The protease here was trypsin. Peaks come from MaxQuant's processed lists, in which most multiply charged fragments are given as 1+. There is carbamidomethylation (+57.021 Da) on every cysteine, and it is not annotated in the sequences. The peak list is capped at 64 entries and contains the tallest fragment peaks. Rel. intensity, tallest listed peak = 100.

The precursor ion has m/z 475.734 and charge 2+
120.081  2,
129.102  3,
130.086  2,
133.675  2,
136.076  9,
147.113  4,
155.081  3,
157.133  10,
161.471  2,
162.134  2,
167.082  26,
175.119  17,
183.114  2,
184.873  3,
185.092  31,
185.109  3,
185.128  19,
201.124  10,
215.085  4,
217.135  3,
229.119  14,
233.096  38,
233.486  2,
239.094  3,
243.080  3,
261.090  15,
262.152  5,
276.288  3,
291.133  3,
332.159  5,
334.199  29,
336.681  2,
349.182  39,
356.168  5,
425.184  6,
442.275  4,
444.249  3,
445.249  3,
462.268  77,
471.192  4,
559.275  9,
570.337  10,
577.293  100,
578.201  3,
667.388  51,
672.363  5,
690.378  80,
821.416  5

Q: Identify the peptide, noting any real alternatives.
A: EMLDLSSR (99%)

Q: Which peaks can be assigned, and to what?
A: 175.119 y1, 262.152 y2, 349.182 y3, 462.268 y4, 577.293 y5, 690.378 y6, 821.416 y7, 261.090 b2, 332.159 y3-17, 672.363 y6-18, 243.080 b2-18, 356.168 b3-18, 471.192 b4-18, 233.096 a2, 183.114 internal LS-18, 201.124 internal LS, 229.119 internal LD

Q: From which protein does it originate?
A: FGFR1 oncogene partner 2 homolog (LOC113508505, A0A7E5X2F0, Trichoplusia ni), residues 176 to 183.

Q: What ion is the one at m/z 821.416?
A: m/z 821.416 is due to y7, that is, the last 7 residues (MLDLSSR), charge 1+.

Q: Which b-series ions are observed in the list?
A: b2.

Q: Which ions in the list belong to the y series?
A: y1, y2, y3, y4, y5, y6 and y7.